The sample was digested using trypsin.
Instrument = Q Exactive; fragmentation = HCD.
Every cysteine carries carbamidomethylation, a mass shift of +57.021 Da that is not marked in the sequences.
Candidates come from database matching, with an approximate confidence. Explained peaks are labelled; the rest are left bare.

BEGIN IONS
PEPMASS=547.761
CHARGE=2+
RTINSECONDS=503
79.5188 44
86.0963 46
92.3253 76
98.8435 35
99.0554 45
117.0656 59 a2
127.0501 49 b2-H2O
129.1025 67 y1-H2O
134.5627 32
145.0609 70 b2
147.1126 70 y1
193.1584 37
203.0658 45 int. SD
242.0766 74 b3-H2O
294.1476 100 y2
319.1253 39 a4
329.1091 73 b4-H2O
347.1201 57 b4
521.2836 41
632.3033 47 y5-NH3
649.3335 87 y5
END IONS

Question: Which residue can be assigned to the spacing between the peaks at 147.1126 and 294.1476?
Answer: Measured gap 147.0350 versus residue mass 147.0354: a match to methionine (M) with oxidation.

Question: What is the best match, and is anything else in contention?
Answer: GSDSVQQVM[Oxidation]K
Confidence: confident, 99%
Competing matches: nothing close

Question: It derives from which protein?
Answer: Early nodulin-like protein 1 (ENODL1, Q9FN39, Arabidopsis thaliana), residues 68 to 77; number of other genes with the same peptide: 4.